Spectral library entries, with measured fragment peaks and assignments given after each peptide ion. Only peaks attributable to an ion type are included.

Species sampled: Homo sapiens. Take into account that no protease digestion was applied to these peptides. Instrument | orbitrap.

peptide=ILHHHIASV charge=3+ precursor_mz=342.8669
- pk 72.080 871 (V immonium)
- pk 86.097 1000 (L/I immonium)
- pk 110.072 282 (H immonium)
- pk 118.087 135 (y1)
- pk 141.066 28 (internal AS-H2O)
- pk 159.077 17 (internal AS)
- pk 199.181 135 (a2)
- pk 205.118 37 (y2)
- pk 227.176 19 (b2)
- pk 251.150 50 (b4++)
- pk 275.126 76 (internal HH)
- pk 364.235 39 (b3)
- pk 388.209 36 (internal LHH)
- pk 412.184 33 (internal HHH)
- pk 501.293 57 (b4)
- pk 525.270 45 (internal LHHH)
- pk 610.361 243 (a5)
- pk 638.355 469 (b5)
- pk 723.441 272 (a6)
- pk 751.438 169 (b6)
- pk 822.477 109 (b7)
- pk 891.497 143 (b8-H2O)
- pk 909.502 75 (b8)
How sure: 99%

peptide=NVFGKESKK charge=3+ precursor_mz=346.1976
- pk 72.081 458 (V immonium)
- pk 74.061 164 (y1++)
- pk 84.045 38 (E-H2O immonium)
- pk 84.081 347 (K-NH3 immonium)
- pk 120.081 764 (F immonium)
- pk 129.103 614 (y1-H2O)
- pk 130.087 131 (y1-NH3)
- pk 147.113 246 (y1)
- pk 181.624 58 (y3++)
- pk 186.124 650 (a2)
- pk 205.098 41 (internal FG)
- pk 216.135 43 (internal SK)
- pk 329.698 40 (y6-H2O++)
- pk 362.241 74 (y3)
- pk 461.773 42 (y8++)
- pk 473.275 104 (y4-H2O)
- pk 491.284 175 (y4)
- pk 619.378 55 (y5)
- pk 659.377 74 (y6-NH3)
- pk 676.401 617 (y6)
- pk 805.461 187 (y7-H2O)
- pk 823.464 1000 (y7)
How sure: 99%